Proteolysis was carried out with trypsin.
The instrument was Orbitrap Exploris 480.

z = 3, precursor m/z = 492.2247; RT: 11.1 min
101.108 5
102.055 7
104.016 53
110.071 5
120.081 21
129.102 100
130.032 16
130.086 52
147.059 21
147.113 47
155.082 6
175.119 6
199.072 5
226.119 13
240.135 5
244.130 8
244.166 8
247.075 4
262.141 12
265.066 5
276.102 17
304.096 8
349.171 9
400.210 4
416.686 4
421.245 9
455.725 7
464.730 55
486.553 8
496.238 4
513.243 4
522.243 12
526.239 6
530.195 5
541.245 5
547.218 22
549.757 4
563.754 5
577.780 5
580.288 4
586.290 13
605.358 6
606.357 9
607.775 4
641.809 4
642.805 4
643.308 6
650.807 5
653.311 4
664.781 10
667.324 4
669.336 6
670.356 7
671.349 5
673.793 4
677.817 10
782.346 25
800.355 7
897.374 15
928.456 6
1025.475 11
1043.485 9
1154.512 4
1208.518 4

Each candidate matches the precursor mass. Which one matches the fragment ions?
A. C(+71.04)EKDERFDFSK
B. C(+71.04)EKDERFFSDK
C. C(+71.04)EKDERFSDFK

Choose B, C(+71.04)EKDERFFSDK.

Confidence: 90%
Fragment ions: {"101.108": "imm. K", "102.055": "imm. E", "120.081": "imm. F", "129.102": "y1-18", "130.086": "y1-17", "147.059": "a1", "147.113": "y1", "244.130": "y2-18", "262.141": "y2", "276.102": "a2", "304.096": "b2", "349.171": "y3", "400.210": "y6(2+)", "416.686": "b6(2+)", "455.725": "y7-18(2+)", "464.730": "y7(2+)", "486.553": "precursor-17(3+)", "496.238": "y4", "513.243": "y8-18(2+)", "522.243": "y8(2+)", "530.195": "b4-17", "547.218": "b4", "563.754": "b8(2+)", "577.780": "y9-17(2+)", "580.288": "int ERFF", "586.290": "y9(2+)", "641.809": "y10-18(2+)", "643.308": "y5", "650.807": "y10(2+)", "664.781": "b10(2+)", "928.456": "y7", "1025.475": "y8-18", "1043.485": "y8"}